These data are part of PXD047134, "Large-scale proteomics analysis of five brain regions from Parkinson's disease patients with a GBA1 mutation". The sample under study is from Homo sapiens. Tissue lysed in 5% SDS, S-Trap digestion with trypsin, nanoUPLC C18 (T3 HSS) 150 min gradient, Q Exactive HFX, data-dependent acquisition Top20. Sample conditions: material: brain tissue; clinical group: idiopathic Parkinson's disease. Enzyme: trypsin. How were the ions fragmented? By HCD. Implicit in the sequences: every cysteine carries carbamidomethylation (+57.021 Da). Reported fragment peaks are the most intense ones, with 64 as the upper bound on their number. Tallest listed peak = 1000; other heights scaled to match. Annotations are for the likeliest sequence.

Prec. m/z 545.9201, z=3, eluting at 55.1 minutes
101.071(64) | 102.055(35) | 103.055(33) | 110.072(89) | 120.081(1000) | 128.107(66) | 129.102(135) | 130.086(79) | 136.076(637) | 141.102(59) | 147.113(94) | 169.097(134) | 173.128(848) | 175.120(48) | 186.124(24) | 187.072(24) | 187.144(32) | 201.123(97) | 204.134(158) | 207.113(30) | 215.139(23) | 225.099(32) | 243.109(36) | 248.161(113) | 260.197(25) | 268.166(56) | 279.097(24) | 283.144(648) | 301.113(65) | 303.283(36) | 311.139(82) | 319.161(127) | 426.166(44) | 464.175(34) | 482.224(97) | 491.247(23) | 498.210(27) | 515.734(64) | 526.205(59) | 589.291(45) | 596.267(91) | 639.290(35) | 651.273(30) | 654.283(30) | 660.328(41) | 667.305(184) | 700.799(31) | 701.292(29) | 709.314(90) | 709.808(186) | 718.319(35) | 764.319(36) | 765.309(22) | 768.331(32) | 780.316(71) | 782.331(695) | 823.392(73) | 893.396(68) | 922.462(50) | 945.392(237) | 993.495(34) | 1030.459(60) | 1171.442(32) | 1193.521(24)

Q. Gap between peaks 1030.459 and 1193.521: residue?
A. The observed gap, 163.062, agrees with the residue mass of tyrosine (Y), 163.063.

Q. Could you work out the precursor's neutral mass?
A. The expression (m/z − 1.00728) × 3 evaluates to 1634.738 Da.

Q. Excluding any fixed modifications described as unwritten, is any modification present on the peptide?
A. None.

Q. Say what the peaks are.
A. y1 +K (147.113); y2 +T (248.161); y4 +NE (491.247); y5 +C (651.273); y6 +E (780.316); y7 +L (893.396); y8 +H (1030.459); y8(2+) (515.734); y9 +Y (1193.521); y10(2+) +N (654.283); y11(2+) +Q (718.319); b2 +SI (201.123); y1-18 (129.102); y1-17 (130.086); y11-18(2+) (709.314); y11-17(2+) (709.808); a2 (173.128); immonium Q (101.071); immonium E (102.055); immonium H (110.072); immonium Y (136.076)

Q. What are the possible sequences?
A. SIQNYHLECNETK (99%)

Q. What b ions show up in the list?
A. b2.

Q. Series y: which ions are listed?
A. y1, y2, y4, y5, y6, y7, y8, y9, y10 and y11.

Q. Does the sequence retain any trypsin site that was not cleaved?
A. None were missed.

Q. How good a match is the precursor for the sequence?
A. The calculated value is m/z 545.9192, and the resulting error is +1.6 ppm.